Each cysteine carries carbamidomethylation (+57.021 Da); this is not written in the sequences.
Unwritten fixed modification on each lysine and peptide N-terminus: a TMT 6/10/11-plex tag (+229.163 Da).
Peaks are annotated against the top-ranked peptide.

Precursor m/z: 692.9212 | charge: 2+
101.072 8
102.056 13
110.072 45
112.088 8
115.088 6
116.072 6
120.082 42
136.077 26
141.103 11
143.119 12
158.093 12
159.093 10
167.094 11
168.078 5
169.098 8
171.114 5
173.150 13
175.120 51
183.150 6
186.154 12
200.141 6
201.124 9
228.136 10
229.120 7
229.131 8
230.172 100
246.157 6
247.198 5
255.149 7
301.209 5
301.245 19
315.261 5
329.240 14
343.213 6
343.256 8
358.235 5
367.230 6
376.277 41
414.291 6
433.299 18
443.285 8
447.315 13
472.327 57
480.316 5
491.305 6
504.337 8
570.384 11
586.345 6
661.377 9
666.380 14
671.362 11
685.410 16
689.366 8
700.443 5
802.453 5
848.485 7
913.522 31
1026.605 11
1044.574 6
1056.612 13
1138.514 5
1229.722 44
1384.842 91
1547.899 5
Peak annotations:
ion	m/z
cleaved tag	230.172
prec+	1384.842
y4+	472.327
y1+	175.120
b6+	913.522
a1+	301.245
b4+	685.410
b1+	329.240
y9+	1056.612
immonium E	102.056
y1-NH3+	158.093
b7+	1026.605
immonium R-NH3	112.088
b2+	443.285
y2-NH3+	229.131
y2+	246.157
y6+	700.443
Best hit: VNLEIDLIAR [99%]
Chemical formula: C59[13C]4H110N15[15N]O18
Calculated monoisotopic mass: 1383.8289 Da
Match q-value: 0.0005
Organism: Cupriavidus necator
Stretches of unproven order: L3-E4, I5-D6

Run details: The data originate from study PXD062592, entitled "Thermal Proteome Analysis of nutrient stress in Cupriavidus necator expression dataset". Sampled organism(s): Cupriavidus necator H16. Sample conditions: strain: H16; material: cells. The digesting enzyme was trypsin. Measured on Q Exactive. Where isotope peaks gave a fragment's charge, it was converted to its singly charged m/z.